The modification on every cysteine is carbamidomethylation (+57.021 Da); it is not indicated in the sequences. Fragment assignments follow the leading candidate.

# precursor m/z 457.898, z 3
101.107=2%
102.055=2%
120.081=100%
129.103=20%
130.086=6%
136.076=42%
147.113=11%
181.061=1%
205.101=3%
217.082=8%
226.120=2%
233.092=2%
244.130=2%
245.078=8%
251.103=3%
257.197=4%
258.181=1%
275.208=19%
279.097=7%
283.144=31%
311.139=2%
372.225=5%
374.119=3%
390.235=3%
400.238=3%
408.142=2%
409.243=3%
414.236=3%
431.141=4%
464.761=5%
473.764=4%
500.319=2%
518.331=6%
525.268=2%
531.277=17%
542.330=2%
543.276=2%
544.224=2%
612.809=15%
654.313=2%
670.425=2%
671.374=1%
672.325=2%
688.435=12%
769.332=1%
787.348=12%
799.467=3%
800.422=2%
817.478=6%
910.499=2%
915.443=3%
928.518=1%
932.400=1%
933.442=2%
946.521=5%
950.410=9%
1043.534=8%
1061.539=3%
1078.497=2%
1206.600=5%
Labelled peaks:
  147.113 y_1 +K
  275.208 y_2 +K
  390.235 y_3 +D
  518.331 y_4 +K
  688.435 y_6 +GI
  817.478 y_7 +E
  409.243 y_7++
  946.521 y_8 +E
  473.764 y_8++
  1061.539 y_9 +D
  531.277 y_9++
  612.809 y_10++ +Y
  311.139 b_2 +FY
  129.103 y_1-H2O
  130.086 y_1-NH3
  257.197 y_2-H2O
  258.181 y_2-NH3
  372.225 y_3-H2O
  500.319 y_4-H2O
  670.425 y_6-H2O
  799.467 y_7-H2O
  400.238 y_7-H2O++
  928.518 y_8-H2O
  464.761 y_8-H2O++
  1043.534 y_9-H2O
  1206.600 y_10-H2O
  283.144 a_2
  217.082 int. DE-CO
  244.130 int. KD
  245.078 int. DE
  251.103 int. YD-CO
  279.097 int. YD
  374.119 int. DEE
  408.142 int. YDE
  414.236 int. GIKD
  431.141 int. DEEG
  101.107 K immonium
  102.055 E immonium
  120.081 F immonium
  136.076 Y immonium
Putative peptide: FYDEEGIKDKK (0.99)
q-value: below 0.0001
From protein: nicotinate phosphoribosyltransferase (SMACR_01330, A0A8S8ZW58)
Neutral mass: 1370.672 Da

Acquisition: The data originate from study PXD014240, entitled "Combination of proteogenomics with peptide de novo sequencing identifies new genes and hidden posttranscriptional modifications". Derived from Sordaria macrospora. Sample details: strain: R19027 (wild type); genotype: wild type; genome: PRJNA391581; material: mycelium; time: 7 days; medium: BMM liquid medium; method: trypsin digestion, pH 8. Digestion of the proteins employed trypsin.